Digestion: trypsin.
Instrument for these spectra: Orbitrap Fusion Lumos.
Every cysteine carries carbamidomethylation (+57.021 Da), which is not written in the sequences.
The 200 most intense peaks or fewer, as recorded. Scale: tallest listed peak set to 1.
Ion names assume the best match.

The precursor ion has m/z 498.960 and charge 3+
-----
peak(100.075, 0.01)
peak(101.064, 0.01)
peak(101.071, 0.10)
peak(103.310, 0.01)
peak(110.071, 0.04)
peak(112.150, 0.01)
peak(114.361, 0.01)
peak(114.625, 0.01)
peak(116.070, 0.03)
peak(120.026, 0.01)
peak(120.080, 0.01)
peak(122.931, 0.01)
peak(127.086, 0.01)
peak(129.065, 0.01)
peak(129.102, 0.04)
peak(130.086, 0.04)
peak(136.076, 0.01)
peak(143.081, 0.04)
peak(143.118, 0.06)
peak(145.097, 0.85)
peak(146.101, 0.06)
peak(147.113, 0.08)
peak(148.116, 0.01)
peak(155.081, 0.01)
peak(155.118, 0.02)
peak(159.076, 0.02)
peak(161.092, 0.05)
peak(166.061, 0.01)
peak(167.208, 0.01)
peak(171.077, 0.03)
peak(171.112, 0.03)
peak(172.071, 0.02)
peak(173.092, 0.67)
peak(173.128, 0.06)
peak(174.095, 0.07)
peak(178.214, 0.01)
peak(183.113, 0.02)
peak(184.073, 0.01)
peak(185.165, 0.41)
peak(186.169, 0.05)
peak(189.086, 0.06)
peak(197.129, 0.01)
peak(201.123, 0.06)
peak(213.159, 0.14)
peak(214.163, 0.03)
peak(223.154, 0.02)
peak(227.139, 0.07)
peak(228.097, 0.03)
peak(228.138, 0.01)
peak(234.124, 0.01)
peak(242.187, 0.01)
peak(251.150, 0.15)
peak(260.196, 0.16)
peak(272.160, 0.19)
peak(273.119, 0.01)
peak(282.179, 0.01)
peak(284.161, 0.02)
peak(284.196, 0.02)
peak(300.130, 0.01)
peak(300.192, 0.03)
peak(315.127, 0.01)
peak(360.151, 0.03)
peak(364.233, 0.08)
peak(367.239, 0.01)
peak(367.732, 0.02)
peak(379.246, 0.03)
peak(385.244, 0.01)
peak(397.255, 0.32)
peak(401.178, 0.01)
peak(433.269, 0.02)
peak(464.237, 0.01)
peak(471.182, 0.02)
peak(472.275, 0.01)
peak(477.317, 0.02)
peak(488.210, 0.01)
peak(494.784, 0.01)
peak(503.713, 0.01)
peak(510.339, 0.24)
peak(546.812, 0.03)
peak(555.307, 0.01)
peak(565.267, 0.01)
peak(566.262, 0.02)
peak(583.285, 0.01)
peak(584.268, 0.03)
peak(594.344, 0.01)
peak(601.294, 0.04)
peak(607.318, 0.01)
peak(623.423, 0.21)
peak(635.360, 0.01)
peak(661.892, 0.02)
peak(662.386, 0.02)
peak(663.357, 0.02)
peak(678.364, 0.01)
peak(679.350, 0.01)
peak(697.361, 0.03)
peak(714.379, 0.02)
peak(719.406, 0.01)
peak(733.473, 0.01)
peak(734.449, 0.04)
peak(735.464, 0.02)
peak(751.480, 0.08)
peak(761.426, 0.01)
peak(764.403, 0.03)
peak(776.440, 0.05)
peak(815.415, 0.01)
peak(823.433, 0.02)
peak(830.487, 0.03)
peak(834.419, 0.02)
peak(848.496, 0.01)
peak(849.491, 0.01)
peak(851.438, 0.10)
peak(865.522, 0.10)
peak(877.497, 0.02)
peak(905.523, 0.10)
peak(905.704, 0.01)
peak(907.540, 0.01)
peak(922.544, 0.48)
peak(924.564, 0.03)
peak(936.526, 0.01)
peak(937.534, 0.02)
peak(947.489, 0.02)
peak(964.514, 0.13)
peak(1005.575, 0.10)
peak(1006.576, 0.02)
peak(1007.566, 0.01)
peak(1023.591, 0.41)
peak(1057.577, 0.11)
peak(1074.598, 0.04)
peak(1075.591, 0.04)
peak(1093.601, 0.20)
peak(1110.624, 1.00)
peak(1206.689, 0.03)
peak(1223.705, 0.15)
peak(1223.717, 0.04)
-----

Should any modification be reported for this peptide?
The answer is no.

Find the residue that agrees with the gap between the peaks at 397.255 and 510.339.
Gap: 113.084 | Match: leucine or isoleucine (L/I) | Residue mass: 113.084

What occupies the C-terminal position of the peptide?
K = lysine.

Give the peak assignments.
| m/z | ion |
|---|---|
| 147.113 | y1 +K |
| 260.196 | y2 +L |
| 397.255 | y3 +H |
| 510.339 | y4 +L |
| 623.423 | y5 +L |
| 751.480 | y6 +Q |
| 865.522 | y7 +N |
| 433.269 | y7^2 |
| 922.544 | y8 +G |
| 1023.591 | y9 +T |
| 1110.624 | y10 +S |
| 1223.705 | y11 +L |
| 661.892 | y12^2 +V |
| 173.092 | b2 +TA |
| 272.160 | b3 +V |
| 385.244 | b4 +L |
| 472.275 | b5 +S |
| 129.102 | y1-H2O |
| 130.086 | y1-NH3 |
| 242.187 | y2-H2O |
| 379.246 | y3-H2O |
| 734.449 | y6-NH3 |
| 367.732 | y6-NH3^2 |
| 848.496 | y7-NH3 |
| 905.523 | y8-NH3 |
| 1005.575 | y9-H2O |
| 1093.601 | y10-NH3 |
| 546.812 | y10-H2O^2 |
| 1206.689 | y11-NH3 |
| 155.081 | b2-H2O |
| 555.307 | b6-H2O |
| 145.097 | a2 |
| 143.118 | AV-CO internal |
| 159.076 | TG internal |
| 161.092 | ST-CO internal |
| 171.077 | ST-H2O internal |
| 171.112 | AV internal |
| 172.071 | GN internal |
| 173.128 | LS-CO internal |
| 183.113 | LS-H2O internal |
| 185.165 | VL-CO internal |
| 189.086 | ST internal |
| 201.123 | LS internal |
| 213.159 | VL internal |
| 223.154 | LH-CO internal |
| 251.150 | LH internal |
| 273.119 | TGN internal |
| 282.179 | VLS-H2O internal |
| 284.196 | AVL internal |
| 300.130 | GNQ internal |
| 300.192 | VLS internal |
| 360.151 | STGN internal |
| 364.233 | LLH internal |
| 401.178 | TGNQ internal |
| 477.317 | LLHL internal |
| 101.071 | Q immonium |
| 110.071 | H immonium |
| 146.101 | a2 13C |
| 148.116 | y1 13C |
| 174.095 | b2 13C |
| 186.169 | VL-CO internal 13C |
| 214.163 | VL internal 13C |
| 1006.576 | y9-H2O 13C |

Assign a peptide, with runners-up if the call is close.
TAVLSTGNQLLHLK
Probability: 99%
Close rivals: none

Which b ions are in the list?
b2, b3, b4 and b5.

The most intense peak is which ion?
Assignment for m/z 1110.624: y10, i.e. the last 10 residues (STGNQLLHLK), charge 1+.